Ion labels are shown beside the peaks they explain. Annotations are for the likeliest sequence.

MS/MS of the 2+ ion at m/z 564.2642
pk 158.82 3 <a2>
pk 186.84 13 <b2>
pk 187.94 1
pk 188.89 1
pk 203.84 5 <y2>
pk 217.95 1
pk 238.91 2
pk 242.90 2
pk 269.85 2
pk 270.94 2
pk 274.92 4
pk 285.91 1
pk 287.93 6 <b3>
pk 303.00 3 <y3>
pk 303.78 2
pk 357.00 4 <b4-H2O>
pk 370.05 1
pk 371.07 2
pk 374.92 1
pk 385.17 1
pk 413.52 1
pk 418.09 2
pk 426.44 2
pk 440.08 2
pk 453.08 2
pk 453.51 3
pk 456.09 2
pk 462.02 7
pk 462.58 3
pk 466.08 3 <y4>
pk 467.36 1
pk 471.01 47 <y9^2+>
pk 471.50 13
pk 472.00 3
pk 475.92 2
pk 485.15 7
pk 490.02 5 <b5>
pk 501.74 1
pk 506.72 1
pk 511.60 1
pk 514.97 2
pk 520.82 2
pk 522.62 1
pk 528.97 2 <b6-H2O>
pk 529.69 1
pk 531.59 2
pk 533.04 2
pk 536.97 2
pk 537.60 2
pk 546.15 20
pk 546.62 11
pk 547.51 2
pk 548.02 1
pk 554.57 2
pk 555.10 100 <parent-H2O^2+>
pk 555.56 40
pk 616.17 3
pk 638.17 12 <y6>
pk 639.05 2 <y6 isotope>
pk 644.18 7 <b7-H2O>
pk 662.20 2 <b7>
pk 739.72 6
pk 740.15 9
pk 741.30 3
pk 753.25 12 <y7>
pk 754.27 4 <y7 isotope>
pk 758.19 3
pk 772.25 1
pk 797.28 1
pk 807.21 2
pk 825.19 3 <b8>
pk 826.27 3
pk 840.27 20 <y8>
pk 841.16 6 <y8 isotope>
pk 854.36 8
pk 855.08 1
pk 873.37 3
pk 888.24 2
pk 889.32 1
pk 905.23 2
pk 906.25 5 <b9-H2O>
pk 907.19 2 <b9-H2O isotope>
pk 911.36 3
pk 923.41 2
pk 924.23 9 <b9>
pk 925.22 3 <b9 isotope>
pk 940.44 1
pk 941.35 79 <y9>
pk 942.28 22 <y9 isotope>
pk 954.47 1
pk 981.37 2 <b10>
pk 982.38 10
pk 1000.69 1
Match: SVTSDGDYVGK [0.99]
Modifications: none; Formula: C47H74N12O20; Calculated mass: 1126.5142 Da; Mass error: -0.3 ppm; Backbone bonds with an ion: 8 of 10; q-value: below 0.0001; Source protein: Alpha/beta hydrolase (HLI17_03105, A0A7Y2R0Y9); Residues: 63-73; Measured neutral mass: 1126.514 Da

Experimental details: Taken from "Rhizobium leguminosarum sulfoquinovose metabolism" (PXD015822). The sample was prepared from Rhizobium cf. leguminosarum. The sample: material: whole cell lysate; treatment: sulfoquinovose. The protease used was trypsin. The spectra come from LTQ Orbitrap Elite, and fragmentation was by CID. Expect fragment mass errors of up to 0.5 m/z.